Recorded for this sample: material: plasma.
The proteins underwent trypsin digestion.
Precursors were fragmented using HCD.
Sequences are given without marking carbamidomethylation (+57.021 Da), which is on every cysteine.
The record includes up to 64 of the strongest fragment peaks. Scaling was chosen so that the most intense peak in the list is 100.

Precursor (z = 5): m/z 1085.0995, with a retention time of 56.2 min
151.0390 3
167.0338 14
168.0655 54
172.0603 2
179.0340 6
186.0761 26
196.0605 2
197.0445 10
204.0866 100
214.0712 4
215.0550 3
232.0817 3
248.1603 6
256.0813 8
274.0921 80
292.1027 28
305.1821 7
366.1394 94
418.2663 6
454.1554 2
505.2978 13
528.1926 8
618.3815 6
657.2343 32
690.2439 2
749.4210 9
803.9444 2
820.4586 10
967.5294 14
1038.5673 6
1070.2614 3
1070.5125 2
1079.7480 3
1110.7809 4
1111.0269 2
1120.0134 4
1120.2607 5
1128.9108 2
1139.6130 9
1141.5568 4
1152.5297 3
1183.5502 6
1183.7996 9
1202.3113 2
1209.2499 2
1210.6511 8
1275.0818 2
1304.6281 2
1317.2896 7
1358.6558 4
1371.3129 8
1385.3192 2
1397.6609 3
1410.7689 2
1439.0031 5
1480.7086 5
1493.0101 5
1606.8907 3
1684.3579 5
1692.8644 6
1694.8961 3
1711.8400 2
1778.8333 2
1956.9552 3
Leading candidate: QLAHQSNSTNIFFSPVSIATAFAMLSLGTK, glycosylated (about 2239 Da of glycan, composition uncertain), taking the precursor as the M+1 isotope peak
Estimated probability: 0.90
Identified fragments: HexNAc-2H2O oxonium 168.0655, HexNAc-H2O oxonium 186.0761, HexNAc oxonium 204.0866, y2 248.1603, y3 305.1821, HexHexNAc oxonium 366.1394, y4 418.2663, y5 505.2978, Hex2HexNAc oxonium 528.1926, y6 618.3815, y7 749.4210, y16^2 803.9444, y8 820.4586, y9 967.5294, y10 1038.5673, Y1^3 1128.9108, y11 1139.6130, y12 1210.6511, Y4^3 1304.6281, Y5^3 1358.6558, y14 1410.7689, y16 1606.8907, Y1^2 1692.8644